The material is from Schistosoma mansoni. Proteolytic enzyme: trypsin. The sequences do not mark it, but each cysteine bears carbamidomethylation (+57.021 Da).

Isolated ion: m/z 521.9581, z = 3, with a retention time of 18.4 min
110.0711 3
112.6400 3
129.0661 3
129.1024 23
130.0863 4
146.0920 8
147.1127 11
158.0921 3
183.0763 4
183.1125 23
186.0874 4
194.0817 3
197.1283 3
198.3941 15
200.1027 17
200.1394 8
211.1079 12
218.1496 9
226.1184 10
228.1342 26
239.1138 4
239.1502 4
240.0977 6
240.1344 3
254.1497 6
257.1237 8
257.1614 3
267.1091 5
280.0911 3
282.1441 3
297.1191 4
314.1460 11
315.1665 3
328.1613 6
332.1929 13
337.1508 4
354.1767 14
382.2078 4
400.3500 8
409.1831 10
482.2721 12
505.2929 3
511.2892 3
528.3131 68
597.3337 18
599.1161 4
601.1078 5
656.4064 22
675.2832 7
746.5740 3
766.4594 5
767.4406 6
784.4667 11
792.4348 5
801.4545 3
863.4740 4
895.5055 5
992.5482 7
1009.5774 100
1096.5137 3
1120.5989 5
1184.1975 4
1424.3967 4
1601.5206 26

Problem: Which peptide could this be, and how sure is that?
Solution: LNAQQPQQKPVNAK [0.99]

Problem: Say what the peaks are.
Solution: y1 at 147.11 | y2 at 218.15 | y3 at 332.19 | y5 at 528.31 | y6 at 656.41 | y7 at 784.47 | y9 at 1009.58 | y9^2 at 505.29 | b2 at 228.13 | y1-H2O at 129.10 | y1-NH3 at 130.09 | y3-NH3 at 315.17 | y5-NH3 at 511.29 | y7-NH3 at 767.44 | y8-NH3 at 895.51 | y9-NH3 at 992.55 | b2-NH3 at 211.11 | b3-NH3 at 282.14 | a2 at 200.14 | int NA-CO at 158.09 | int NA at 186.09 | int PV at 197.13 | int AQ at 200.10 | int QP at 226.12 | int QQ at 257.12 | int QK at 257.16 | int NAQ at 314.15 | int AQQ at 328.16 | int QQP at 354.18 | int PVNA at 382.21 | int PQQK at 482.27